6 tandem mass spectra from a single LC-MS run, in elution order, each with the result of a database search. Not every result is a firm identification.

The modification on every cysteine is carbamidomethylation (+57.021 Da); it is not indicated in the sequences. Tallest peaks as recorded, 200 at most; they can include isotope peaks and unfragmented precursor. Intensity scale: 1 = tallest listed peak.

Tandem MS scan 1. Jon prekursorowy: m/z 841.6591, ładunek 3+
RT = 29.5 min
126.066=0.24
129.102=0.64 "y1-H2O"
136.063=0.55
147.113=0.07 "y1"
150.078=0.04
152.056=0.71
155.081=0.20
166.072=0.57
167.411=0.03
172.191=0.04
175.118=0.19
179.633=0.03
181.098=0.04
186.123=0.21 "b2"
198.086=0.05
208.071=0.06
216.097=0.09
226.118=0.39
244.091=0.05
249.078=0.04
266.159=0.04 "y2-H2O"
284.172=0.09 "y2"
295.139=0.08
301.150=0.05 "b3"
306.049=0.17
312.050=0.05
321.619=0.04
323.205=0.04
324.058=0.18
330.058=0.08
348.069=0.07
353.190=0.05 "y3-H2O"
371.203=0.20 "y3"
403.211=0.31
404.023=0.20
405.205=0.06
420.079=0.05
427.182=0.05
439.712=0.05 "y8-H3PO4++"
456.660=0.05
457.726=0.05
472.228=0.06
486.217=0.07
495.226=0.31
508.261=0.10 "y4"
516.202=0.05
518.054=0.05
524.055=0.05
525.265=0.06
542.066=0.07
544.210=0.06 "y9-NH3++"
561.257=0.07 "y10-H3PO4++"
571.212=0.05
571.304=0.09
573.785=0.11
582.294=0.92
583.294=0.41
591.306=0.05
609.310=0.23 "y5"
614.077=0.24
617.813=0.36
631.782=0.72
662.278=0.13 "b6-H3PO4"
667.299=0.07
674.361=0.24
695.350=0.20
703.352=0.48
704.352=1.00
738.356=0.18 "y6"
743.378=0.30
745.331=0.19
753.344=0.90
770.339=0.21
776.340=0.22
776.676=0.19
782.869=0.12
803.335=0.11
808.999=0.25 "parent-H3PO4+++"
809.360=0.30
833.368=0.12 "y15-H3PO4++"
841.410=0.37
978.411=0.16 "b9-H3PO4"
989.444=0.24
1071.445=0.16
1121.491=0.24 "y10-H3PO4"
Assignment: GKDS(ph)YETSQLDDQS(ph)AETHSHK [highly likely]
Calculated monoisotopic mass: 2521.9636 Da
Cleavages seen: 8 of 20
Source protein: Osteopontin (SPP1, P10451)
Position in protein: 221-241
Observed mass: 2521.955 Da
Order not fixed by the main ion series: G1-K2, S4-A15

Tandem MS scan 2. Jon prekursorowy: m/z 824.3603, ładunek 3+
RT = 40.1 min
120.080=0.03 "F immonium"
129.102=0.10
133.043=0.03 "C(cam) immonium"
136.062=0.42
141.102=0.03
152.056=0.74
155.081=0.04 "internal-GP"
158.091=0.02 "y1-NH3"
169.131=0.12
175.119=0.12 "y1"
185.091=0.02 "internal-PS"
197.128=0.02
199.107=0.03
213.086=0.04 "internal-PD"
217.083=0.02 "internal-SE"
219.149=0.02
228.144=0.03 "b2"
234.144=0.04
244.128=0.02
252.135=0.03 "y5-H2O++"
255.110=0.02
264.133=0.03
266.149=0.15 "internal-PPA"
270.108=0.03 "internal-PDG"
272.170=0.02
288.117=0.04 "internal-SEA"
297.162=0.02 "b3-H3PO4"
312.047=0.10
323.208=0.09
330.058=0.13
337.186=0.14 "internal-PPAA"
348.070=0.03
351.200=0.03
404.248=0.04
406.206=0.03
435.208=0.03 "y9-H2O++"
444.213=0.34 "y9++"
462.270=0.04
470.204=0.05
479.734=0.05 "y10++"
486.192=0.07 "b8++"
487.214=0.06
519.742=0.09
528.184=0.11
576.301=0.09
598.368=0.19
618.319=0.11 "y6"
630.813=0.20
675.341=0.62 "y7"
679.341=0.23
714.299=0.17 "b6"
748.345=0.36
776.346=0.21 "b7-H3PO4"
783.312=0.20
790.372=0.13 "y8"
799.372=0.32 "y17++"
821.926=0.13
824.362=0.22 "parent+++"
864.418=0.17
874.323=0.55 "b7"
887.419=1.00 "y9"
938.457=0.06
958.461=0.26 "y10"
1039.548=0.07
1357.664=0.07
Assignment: RAS(ph)TAFCPPAASSEAPDGPSSTAR [more likely than not]; alternatively RAST(ph)AFCPPAASSEAPDGPSSTAR [less likely]
Localization is not certain.
Source protein: Membrane-associated phosphatidylinositol transfer protein 1 (PITPNM1, O00562)
Position in protein: 662-685
Observed mass: 2470.059 Da

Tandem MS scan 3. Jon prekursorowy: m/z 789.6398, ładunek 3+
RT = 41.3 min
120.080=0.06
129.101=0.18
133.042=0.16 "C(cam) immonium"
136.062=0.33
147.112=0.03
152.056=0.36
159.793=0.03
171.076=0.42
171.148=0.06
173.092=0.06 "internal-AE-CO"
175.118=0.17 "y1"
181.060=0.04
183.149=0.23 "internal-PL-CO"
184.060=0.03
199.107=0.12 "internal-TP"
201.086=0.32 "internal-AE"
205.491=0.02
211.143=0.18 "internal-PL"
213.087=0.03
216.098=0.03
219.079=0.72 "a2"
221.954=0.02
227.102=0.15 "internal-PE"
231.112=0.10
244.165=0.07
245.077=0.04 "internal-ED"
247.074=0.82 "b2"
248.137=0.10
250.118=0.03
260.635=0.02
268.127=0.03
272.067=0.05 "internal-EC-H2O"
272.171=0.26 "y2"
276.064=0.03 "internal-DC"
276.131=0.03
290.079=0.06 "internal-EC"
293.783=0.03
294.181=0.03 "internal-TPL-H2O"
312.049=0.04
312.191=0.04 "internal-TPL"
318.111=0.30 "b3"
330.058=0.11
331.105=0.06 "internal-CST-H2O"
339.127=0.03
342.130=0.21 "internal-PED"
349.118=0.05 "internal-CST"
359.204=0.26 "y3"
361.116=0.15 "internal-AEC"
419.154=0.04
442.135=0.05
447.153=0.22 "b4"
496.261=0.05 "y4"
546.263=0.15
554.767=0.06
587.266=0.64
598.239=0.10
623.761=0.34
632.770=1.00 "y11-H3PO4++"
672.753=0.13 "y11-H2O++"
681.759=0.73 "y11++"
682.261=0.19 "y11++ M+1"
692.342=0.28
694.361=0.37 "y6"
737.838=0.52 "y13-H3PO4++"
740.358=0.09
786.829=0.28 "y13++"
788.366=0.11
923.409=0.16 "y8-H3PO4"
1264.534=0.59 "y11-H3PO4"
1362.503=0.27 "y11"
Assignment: DMAECSTPLPEDCS(ph)PTHSPR [almost certain]
Calculated monoisotopic mass: 2365.9014 Da
Cleavages seen: 10 of 19
Source protein: A-kinase anchor protein 13 (AKAP13, Q12802)
Position in protein: 2385-2404
Observed mass: 2365.898 Da
Order not fixed by the main ion series: D1-M2, C5-T7, P8-L9, P10-S14, P15-T16

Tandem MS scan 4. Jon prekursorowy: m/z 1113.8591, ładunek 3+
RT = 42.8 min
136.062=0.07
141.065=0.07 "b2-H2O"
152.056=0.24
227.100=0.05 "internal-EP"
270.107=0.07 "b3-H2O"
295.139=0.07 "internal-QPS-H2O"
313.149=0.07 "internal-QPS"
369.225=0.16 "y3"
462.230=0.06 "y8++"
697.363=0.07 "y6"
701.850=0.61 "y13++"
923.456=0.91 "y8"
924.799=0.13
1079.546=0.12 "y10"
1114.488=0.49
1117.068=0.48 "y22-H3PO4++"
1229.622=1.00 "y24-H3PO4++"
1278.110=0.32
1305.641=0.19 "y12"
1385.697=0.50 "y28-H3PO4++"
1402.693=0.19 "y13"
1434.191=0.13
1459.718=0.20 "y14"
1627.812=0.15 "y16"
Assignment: GTEPSPGGTPQPSRPVS(ph)PAGPPEGVPEEAQPPR [more likely than not]; alternatively GTEPSPGGTPQPS(ph)RPVSPAGPPEGVPEEAQPPR [less likely]
Localization is not certain.
Source protein: B-cell CLL/lymphoma 7 protein family member C (BCL7C, Q8WUZ0)
Position in protein: 110-142
Observed mass: 3338.555 Da

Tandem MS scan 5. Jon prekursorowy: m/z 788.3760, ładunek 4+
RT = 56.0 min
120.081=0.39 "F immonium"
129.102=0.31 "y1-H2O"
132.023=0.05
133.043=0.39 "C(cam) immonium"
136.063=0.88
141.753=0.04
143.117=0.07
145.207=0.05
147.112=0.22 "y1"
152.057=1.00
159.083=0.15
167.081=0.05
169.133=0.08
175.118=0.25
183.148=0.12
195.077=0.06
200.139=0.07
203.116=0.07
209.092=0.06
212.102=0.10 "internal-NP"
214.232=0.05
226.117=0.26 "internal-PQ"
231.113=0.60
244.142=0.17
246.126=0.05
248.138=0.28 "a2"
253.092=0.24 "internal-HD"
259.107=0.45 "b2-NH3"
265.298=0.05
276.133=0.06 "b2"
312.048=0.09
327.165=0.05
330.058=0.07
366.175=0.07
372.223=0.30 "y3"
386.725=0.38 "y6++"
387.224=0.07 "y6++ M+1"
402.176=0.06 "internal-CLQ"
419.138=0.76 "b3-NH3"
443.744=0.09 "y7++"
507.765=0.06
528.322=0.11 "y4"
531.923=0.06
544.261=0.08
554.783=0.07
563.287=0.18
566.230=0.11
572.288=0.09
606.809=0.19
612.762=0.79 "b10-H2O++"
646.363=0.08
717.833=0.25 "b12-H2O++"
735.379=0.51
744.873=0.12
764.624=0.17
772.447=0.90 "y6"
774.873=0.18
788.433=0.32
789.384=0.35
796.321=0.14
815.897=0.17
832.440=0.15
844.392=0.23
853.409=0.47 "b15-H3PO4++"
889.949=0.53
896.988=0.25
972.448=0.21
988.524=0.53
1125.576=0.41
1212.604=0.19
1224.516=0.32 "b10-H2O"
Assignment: QFCLQNAQHDPLLT(ph)GVSSSTNPFRPQK [about even]; alternatively QFCLQNAQHDPLLTGVS(ph)SSTNPFRPQK [less likely]; alternatively QFCLQNAQHDPLLTGVSS(ph)STNPFRPQK [less likely]; alternatively QFCLQNAQHDPLLTGVSSS(ph)TNPFRPQK [less likely]
Localization is not certain.
Observed mass: 3149.475 Da

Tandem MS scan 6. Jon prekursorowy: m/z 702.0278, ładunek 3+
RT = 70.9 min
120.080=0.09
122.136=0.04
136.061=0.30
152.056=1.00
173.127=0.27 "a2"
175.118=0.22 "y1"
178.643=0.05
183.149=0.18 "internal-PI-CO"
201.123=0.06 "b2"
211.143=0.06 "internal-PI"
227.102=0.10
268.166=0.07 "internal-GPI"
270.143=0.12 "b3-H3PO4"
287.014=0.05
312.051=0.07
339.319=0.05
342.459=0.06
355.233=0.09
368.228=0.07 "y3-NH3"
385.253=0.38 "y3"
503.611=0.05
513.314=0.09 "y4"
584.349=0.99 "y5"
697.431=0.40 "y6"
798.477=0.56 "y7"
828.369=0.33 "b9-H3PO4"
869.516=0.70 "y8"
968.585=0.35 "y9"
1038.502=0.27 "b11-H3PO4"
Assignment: SIS(ph)LGDSEGPIVATLAQPLR [about even]; alternatively SISLGDS(ph)EGPIVATLAQPLR [less likely]; alternatively S(ph)ISLGDSEGPIVATLAQPLR [less likely]
Localization is not certain.
Source protein: WD repeat-containing protein 62 (WDR62, O43379)
Position in protein: 1226-1245
Observed mass: 2103.062 Da

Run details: Organism: Homo sapiens. Sample details: material: cancer cell line. Proteolysis: trypsin. The instrument in this experiment was Q Exactive Plus.